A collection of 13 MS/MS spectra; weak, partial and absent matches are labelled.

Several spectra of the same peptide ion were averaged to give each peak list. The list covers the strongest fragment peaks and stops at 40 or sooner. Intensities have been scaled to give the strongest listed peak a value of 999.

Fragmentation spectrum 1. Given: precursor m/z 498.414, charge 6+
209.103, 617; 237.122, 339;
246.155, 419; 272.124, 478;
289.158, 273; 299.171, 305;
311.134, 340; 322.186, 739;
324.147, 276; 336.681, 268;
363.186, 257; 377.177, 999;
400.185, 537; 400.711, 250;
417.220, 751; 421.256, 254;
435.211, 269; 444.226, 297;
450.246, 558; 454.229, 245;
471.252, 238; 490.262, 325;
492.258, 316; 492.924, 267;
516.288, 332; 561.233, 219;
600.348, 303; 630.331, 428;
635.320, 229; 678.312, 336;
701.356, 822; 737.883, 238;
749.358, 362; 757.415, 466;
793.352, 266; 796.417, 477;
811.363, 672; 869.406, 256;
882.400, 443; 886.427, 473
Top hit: HAVIHNQSN(+0.98)GSTYTPLQHIHNGQGAFR
Posterior probability: 90%
Marked peaks:
  209.103 b2
  322.186 y2
  336.681 b6^2+
  400.711 b7^2+
  421.256 b4
  444.226 b8^2+
  450.246 y4
  492.258 y13^3+
  635.320 y6
  737.883 y13^2+
  749.358 y7
  886.427 y8

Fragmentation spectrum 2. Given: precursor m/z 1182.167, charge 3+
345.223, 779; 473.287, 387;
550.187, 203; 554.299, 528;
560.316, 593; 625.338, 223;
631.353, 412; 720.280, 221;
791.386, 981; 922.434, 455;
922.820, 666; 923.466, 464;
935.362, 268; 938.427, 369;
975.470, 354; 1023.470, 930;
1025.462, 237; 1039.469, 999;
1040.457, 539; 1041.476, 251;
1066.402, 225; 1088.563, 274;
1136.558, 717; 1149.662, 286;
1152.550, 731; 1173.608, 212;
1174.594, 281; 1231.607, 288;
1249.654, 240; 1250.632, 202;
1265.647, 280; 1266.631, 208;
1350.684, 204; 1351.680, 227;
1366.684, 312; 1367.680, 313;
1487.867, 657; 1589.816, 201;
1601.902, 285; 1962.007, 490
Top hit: GSM(+15.99)EEWQAMGVM(+15.99)N(+0.98)YEMESATLLTMC(+57.02)ASQGLR
Posterior probability: 30%
Also possible: GSM(+15.99)EEWQAMGVMN(+0.98)YEM(+15.99)ESATLLTMC(+57.02)ASQGLR (confidence 30%); GSM(+15.99)EEWQAMGVMN(+0.98)YEMESATLLTM(+15.99)C(+57.02)ASQGLR (confidence 20%); something unlisted (confidence 20%)
Localization is not certain.
Marked peaks (best match):
  345.223 y3
  473.287 y4
  550.187 b5
  560.316 y5
  625.338 y11^2+
  631.353 y6
  791.386 y7
  922.434 y8
  935.362 b8
  1023.470 y9
  1066.402 b9
  1136.558 y10
  1231.607 y11-18
  1249.654 y11
  1350.684 y12
  1351.680 y12 isotope

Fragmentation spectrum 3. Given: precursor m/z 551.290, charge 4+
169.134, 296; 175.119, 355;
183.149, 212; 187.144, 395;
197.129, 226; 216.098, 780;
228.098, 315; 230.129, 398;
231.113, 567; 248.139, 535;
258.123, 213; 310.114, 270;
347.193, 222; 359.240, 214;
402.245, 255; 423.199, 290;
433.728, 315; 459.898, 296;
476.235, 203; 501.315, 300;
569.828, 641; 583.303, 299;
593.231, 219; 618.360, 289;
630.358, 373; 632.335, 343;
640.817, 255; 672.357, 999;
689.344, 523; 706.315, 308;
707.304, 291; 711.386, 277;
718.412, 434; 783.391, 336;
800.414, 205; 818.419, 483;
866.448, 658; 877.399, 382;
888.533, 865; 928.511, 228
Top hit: GSTLLGHDPADPLKQPVEAEK
Posterior probability: 70%
Also possible: GSTLLGHDPAN(+0.98)PLKQPVEAEK (confidence 20%)
Marked peaks (best match):
  228.098 b3-18
  310.114 int(GHD)
  347.193 y3
  423.199 int(LGHD)
  476.235 y4
  569.828 y10^2+
  672.357 y6
  711.386 y13^2+
  783.391 y7-17
  800.414 y7
  928.511 y8

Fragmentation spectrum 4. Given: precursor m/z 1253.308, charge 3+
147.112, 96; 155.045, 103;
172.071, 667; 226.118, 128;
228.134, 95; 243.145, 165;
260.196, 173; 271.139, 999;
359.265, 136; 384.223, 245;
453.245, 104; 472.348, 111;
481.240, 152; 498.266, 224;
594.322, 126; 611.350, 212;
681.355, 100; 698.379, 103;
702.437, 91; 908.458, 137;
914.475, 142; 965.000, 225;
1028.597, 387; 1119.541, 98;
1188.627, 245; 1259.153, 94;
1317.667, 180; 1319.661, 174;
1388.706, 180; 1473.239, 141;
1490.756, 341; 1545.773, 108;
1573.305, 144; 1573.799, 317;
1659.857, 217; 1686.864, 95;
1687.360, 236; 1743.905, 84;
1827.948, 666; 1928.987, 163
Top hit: GN(+0.98)VIN(+0.98)LSLGFSHPVDHQLPAGITAEC(+57.02)PTQTEIVLK
Posterior probability: 55%
Also possible: GNVIN(+0.98)LSLGFSHPVDHQ(+0.98)LPAGITAEC(+57.02)PTQTEIVLK (confidence 35%)
Localization is not certain.
Marked peaks (best match):
  147.112 y1
  155.045 b2-18
  226.118 int(PAG)
  260.196 y2
  359.265 y3
  472.348 y4
  702.437 y6
  914.475 y17^2+
  1028.597 y9
  1188.627 y10
  1259.153 y23^2+
  1317.667 y11
  1388.706 y12
  1473.239 y27^2+
  1573.305 y29^2+
  1573.799 y29^2+ isotope
  1659.857 y15
  1687.360 y31^2+
  1743.905 y32^2+
  1827.948 y17

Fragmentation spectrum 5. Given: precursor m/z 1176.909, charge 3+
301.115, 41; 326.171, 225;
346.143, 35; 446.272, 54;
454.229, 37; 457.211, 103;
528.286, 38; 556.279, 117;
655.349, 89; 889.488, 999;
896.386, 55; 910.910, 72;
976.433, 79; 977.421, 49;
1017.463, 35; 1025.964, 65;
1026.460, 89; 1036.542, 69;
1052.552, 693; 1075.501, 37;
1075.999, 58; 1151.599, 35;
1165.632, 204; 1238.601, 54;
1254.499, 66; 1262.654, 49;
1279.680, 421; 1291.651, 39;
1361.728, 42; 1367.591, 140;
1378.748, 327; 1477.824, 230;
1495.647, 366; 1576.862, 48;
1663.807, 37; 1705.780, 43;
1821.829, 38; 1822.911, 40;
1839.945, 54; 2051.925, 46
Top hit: GQDDAIMEEHQIQ(+0.98)PIDMVVVNLYPFAQTVAR
Posterior probability: 65%
Also possible: GQDDAIMEEHQIQPIDMVVVN(+0.98)LYPFAQTVAR (confidence 25%)
Localization is not certain.
Marked peaks (best match):
  301.115 b3
  326.171 int(PID)
  346.143 int(DMV)
  446.272 y4
  457.211 int(PIDM)
  556.279 int(PIDMV)
  655.349 int(PIDMVV)
  889.488 y8
  1017.463 b18-18^2+
  1026.460 b18^2+
  1052.552 y9
  1075.999 b19^2+
  1165.632 y10
  1254.499 b11
  1262.654 y11-17
  1279.680 y11
  1361.728 y12-17
  1367.591 b12
  1378.748 y12
  1477.824 y13
  1576.862 y14
  1663.807 y29-17^2+
  1821.829 b16
  1822.911 y16
  2051.925 b18

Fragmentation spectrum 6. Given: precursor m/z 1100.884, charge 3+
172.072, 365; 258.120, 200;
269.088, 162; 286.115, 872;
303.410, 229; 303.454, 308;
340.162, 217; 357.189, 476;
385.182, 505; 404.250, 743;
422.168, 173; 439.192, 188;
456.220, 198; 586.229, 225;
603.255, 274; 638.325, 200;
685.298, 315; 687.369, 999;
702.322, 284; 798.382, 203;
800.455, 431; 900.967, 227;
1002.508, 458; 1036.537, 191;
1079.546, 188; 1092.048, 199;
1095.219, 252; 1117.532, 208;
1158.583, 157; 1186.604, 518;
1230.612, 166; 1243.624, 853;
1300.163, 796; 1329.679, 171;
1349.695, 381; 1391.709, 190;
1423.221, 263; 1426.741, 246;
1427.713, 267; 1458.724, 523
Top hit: GNNVAM(+15.99)VINGDQGTISRIDVLDSDIPADTGVK
Posterior probability: 99%
Marked peaks:
  172.072 b2
  258.120 a3
  269.088 b3-17
  286.115 b3
  357.189 a4
  385.182 b4
  404.250 y4
  439.192 b5-17
  456.220 b5
  586.229 b6-17
  603.255 b6
  638.325 b7-64
  685.298 b7-17
  687.369 y7
  702.322 b7
  798.382 b8-17
  800.455 y8
  900.967 y17^2+
  1002.508 y10
  1036.537 y20^2+
  1079.546 precursor-64^3+
  1092.048 y21-17^2+
  1095.219 precursor-17^3+
  1117.532 y11
  1186.604 y23^2+
  1230.612 y12
  1243.624 y24^2+
  1300.163 y25^2+
  1329.679 y13
  1349.695 y26^2+
  1391.709 b27^2+
  1423.221 y27^2+
  1426.741 y28-64^2+
  1427.713 y14-17
  1458.724 y28^2+

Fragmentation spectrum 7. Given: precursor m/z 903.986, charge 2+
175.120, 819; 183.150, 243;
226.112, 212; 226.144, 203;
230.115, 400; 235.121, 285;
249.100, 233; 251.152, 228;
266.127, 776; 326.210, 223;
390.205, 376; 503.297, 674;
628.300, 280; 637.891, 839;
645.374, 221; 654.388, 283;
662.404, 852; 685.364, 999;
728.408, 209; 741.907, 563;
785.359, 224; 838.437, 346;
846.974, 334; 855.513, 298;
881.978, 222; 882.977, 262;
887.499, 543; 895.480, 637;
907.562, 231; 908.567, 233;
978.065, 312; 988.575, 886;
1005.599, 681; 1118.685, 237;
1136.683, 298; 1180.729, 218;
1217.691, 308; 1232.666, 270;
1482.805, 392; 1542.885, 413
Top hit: GMNTEGVLPGPLNVPRR
Posterior probability: 90%
Marked peaks:
  175.120 y1
  637.891 y12^2+
  785.359 b8-17
  895.480 precursor-17^2+
  988.575 y9-17
  1005.599 y9
  1118.685 y10

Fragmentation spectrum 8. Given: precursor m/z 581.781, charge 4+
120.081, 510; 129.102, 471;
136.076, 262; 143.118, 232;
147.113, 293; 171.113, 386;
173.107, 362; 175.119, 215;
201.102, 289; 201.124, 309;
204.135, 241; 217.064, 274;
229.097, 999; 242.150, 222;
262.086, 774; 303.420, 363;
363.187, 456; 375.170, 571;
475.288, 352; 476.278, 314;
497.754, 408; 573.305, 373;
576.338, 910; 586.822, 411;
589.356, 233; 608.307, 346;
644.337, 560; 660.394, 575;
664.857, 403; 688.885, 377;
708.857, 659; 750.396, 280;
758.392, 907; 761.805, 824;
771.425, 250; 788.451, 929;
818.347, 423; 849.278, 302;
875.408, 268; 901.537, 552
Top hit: GSHEYC(+57.02)DVM(+15.99)GRVDIITGTLGK
Posterior probability: 90%
Marked peaks:
  129.102 y1-18
  136.076 Imm-Y
  147.113 y1
  201.124 y4-17^2+
  204.135 y2
  475.288 y5
  576.338 y6
  688.885 y13^2+
  761.805 b13^2+
  818.347 b14^2+
  849.278 b7

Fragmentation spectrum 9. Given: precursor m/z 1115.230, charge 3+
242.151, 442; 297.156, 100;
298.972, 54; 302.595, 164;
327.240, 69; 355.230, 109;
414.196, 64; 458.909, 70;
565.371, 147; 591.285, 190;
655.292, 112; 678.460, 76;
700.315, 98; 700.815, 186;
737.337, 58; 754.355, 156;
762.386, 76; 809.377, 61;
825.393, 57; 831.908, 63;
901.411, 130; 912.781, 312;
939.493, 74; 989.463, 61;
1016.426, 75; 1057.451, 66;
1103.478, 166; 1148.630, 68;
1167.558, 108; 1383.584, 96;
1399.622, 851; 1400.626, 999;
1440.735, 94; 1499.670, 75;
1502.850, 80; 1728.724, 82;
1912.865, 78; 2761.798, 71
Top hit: GIALPILPWWNAVAIN(+0.98)DVPAQSDFYSSANGR
Posterior probability: 85%
Also possible: something unlisted (confidence 15%)
Marked peaks:
  242.151 b3
  297.156 int(PAQ)
  327.240 a4
  355.230 b4
  565.371 b6
  591.285 y6
  655.292 int(PWWNA)
  678.460 b7
  700.315 y13^2+
  737.337 y7-17
  754.355 y7
  901.411 y8
  1016.426 y9
  1103.478 y10
  1399.622 y13
  1400.626 y13 isotope
  1502.850 b14
  1728.724 y16
  1912.865 y18

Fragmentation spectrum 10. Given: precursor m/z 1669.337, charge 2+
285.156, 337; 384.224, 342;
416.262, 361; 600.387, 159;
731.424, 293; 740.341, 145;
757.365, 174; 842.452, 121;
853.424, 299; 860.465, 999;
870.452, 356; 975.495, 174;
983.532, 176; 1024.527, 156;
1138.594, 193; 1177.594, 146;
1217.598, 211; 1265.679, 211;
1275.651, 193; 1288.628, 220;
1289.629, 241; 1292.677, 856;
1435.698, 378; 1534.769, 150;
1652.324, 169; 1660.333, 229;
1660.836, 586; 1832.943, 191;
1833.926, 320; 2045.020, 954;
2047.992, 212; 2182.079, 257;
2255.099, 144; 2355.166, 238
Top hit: GLNVMQN(+0.98)LLTAHPDVQAVFAQNDEMALGALR
Posterior probability: 90%
Also possible: GLNVMQNLLTAHPDVQ(+0.98)AVFAQNDEMALGALR (confidence 5%)
Localization is not certain.
Marked peaks (best match):
  285.156 b3
  384.224 b4
  416.262 y4
  600.387 y6
  731.424 y7
  740.341 b7-18
  842.452 y8-18
  853.424 b8-18
  860.465 y8
  975.495 y9
  1138.594 b11-18
  1177.594 y22^2+
  1217.598 y11
  1275.651 b12-18
  1288.628 y12
  1289.629 y12 isotope
  1435.698 y13
  1534.769 y14
  1660.333 precursor-18^2+
  1660.836 precursor-17^2+
  1832.943 y17
  1833.926 y17 isotope
  2045.020 y19
  2182.079 y20

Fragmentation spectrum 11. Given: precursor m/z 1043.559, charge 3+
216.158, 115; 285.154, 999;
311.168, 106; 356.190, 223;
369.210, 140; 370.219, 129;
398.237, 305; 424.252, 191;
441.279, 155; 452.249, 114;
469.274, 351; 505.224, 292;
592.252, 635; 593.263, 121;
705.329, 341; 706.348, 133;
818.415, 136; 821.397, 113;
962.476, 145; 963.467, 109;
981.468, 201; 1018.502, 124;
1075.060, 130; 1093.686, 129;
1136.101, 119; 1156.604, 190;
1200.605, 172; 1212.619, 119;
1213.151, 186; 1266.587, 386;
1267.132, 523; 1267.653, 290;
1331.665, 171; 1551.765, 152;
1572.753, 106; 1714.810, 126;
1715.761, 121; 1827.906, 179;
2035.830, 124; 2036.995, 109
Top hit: GQVLAKPGTIKPHTKFESEVYILSKDEGG
Posterior probability: 90%
Marked peaks:
  285.154 b3
  369.210 int(PGTI)
  398.237 b4
  441.279 a5
  452.249 b5-17
  469.274 b5
  505.224 y5
  592.252 y6
  593.263 y6 isotope
  705.329 y7
  818.415 y8
  963.467 y9-18
  981.468 y9
  1018.502 y18^2+
  1093.686 b11
  1212.619 b22^2+
  1572.753 y14

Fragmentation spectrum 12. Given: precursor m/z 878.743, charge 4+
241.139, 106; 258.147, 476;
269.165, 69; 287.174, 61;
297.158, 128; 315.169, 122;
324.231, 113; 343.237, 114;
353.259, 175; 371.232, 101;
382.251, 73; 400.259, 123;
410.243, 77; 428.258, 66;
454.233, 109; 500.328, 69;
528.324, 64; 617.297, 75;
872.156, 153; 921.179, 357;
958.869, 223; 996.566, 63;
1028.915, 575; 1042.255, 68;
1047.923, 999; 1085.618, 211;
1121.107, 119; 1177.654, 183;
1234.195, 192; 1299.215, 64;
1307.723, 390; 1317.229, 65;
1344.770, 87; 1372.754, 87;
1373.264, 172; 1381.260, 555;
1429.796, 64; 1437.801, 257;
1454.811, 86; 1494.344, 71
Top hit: GSLLGPLLFFILFNLVRLATRYYGVAYGYSK
Posterior probability: 90%
Marked peaks:
  258.147 b3
  324.231 int(PLL)
  343.237 a4
  371.232 b4
  400.259 a5
  410.243 b5-18
  428.258 b5
  454.233 y4
  617.297 y5
  872.156 y22^3+
  921.179 y23^3+
  958.869 y24^3+
  996.566 y25^3+
  1028.915 y26^3+
  1047.923 y27^3+
  1085.618 y28^3+
  1121.107 y19^2+
  1177.654 y20^2+
  1234.195 y21^2+
  1299.215 y22-17^2+
  1307.723 y22^2+
  1372.754 y23-17^2+
  1373.264 y23-17^2+ isotope
  1381.260 y23^2+
  1437.801 y24^2+
  1494.344 y25^2+

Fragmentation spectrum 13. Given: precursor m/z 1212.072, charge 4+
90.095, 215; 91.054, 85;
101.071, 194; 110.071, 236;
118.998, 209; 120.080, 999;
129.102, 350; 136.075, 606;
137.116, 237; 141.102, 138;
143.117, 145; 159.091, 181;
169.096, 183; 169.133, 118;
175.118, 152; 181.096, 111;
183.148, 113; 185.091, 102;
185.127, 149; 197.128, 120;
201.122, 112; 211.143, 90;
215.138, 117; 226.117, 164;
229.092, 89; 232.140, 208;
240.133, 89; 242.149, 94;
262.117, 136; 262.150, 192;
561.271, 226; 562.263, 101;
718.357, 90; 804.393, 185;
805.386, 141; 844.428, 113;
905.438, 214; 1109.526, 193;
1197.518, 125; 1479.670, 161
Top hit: GNGFATYRNTDFFGLVDGLNFAVQYQGKNGNPSGEGFTSGVTNNGR
Posterior probability: 60%
Also possible: something unlisted (confidence 40%)
Marked peaks:
  101.071 Imm-Q
  120.080 Imm-F
  136.075 Imm-Y
  175.118 y1
  185.091 int(PS)
  201.122 int(VT)
  229.092 b3
  232.140 y2
  262.117 int(NF)
  561.271 y5
  804.393 y8
  805.386 y8 isotope
  905.438 y9
  1109.526 y11
  1197.518 b11
  1479.670 y15

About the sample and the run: Taxon: Escherichia coli. The method of fragmentation was HCD.